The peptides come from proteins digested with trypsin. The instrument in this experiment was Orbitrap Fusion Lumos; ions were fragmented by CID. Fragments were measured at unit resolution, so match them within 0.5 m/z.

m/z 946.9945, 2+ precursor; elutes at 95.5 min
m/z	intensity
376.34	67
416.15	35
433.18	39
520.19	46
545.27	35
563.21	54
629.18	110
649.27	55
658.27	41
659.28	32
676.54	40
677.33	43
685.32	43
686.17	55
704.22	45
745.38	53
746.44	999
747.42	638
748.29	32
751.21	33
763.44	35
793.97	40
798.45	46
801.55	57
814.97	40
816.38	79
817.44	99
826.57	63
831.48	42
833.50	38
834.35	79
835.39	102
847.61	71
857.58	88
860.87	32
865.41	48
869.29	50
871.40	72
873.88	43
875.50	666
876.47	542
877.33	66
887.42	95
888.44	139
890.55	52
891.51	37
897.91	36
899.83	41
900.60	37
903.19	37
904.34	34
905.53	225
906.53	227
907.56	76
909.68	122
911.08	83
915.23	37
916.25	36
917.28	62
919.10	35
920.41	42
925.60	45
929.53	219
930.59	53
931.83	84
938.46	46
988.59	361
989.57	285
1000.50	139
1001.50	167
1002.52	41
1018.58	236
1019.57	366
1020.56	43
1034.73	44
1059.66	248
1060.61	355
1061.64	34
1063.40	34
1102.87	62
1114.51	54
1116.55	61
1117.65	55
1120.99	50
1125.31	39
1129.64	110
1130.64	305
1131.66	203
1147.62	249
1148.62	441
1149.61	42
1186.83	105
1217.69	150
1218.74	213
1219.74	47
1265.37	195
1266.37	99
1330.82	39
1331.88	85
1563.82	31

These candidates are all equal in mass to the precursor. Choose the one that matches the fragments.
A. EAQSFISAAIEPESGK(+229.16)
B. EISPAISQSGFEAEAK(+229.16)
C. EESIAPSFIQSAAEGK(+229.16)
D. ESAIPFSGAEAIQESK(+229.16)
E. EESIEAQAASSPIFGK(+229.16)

A = EAQSFISAAIEPESGK(+229.16). Number of matched b and y ions: 19 for A, 4 for B, 7 for C, 7 for D and 5 for E.

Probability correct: 0.99
Labelled peaks:
- y1, 376.34
- y5, 746.44
- y6, 875.50
- y7, 988.59
- y8, 1059.66
- y9, 1130.64
- y10, 1217.69
- y11, 1330.82
- b4, 416.15
- b5, 563.21
- b7, 763.44
- b8, 834.35
- b9, 905.53
- b10, 1018.58
- b11, 1147.62
- y6-H2O, 857.58
- b5-H2O, 545.27
- b6-H2O, 658.27
- b7-H2O, 745.38
- b8-H2O, 816.38
- b8-NH3, 817.44
- b9-H2O, 887.42
- b9-NH3, 888.44
- b10-H2O, 1000.50
- b10-NH3, 1001.50
- b11-H2O, 1129.64
- y7 13C, 989.57
- b10-NH3 13C, 1002.52
- y9 13C, 1131.66